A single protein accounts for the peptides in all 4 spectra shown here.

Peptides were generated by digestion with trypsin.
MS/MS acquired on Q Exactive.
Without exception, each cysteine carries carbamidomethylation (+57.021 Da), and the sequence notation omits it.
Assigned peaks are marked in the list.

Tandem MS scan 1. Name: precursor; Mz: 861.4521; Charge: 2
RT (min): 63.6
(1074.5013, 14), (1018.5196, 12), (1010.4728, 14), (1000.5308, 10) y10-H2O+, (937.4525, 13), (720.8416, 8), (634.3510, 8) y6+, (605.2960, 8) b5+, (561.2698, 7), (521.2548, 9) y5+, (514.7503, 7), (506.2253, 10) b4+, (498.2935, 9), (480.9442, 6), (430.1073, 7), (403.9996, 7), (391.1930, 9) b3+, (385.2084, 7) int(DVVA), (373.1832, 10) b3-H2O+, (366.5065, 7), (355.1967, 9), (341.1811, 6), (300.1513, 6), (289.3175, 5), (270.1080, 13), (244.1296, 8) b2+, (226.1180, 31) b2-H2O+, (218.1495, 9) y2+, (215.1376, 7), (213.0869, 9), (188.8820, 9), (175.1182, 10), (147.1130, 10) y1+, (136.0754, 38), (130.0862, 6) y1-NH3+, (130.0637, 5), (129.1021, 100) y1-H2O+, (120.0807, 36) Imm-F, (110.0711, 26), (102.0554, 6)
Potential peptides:
1. DKFDVVAVVDLSTDAK | 0.99

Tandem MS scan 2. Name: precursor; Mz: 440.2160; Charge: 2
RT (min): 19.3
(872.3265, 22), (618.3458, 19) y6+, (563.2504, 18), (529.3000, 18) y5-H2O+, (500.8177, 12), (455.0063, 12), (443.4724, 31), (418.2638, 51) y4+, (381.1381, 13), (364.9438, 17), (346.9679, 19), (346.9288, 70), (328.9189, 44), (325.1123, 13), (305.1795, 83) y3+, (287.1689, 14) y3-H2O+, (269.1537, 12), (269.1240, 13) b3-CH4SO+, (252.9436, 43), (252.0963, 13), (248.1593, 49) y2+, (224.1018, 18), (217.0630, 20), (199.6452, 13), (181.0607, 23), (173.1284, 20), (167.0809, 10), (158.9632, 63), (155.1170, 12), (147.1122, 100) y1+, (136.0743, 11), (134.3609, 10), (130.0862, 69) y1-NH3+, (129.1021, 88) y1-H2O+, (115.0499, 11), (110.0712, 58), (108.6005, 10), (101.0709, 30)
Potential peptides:
1. M[Oxidation]NAEIGTK | 0.99

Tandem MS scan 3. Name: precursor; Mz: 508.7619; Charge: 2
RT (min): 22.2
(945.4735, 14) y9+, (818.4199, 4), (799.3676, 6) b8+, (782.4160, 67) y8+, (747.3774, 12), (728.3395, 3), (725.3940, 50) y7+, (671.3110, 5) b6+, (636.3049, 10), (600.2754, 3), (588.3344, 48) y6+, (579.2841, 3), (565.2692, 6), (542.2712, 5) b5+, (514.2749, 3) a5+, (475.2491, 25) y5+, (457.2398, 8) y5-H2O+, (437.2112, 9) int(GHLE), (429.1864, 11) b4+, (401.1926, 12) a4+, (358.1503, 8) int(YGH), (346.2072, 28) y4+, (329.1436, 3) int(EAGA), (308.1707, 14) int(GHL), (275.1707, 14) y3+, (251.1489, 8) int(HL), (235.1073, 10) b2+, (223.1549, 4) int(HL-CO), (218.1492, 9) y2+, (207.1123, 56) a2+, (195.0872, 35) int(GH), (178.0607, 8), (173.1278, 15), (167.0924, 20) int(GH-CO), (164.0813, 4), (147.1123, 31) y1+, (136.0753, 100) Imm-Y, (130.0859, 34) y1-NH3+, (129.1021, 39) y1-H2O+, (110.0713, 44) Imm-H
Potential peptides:
1. AYGHLEAGAK | 0.99

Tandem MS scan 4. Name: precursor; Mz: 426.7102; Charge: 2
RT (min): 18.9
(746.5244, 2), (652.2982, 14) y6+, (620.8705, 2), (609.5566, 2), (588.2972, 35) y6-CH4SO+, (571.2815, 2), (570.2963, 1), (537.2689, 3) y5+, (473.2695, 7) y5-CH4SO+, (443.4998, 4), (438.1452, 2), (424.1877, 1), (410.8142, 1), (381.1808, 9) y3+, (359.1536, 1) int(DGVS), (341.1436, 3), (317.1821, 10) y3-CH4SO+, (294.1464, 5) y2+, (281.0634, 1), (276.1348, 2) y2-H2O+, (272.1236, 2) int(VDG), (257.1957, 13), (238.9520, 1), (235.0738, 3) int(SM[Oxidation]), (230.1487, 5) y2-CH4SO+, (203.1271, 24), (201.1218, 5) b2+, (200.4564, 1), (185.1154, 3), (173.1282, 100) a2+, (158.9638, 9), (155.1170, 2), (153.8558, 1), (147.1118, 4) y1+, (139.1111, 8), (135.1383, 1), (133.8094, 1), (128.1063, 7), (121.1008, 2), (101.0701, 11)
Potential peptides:
1. TVDGVSM[Oxidation]K | 0.99

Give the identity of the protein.
Glyceraldehyde-3-phosphate dehydrogenase (HMPREF9195_01187, A0AA87NQA6, Treponema medium).

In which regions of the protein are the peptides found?
DKFDVVAVVDLSTDAK (28-43), MNAEIGTK (58-65), AYGHLEAGAK (112-121), TVDGVSMK (199-206).

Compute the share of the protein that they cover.
Out of 349 residues, 42; that is 12%.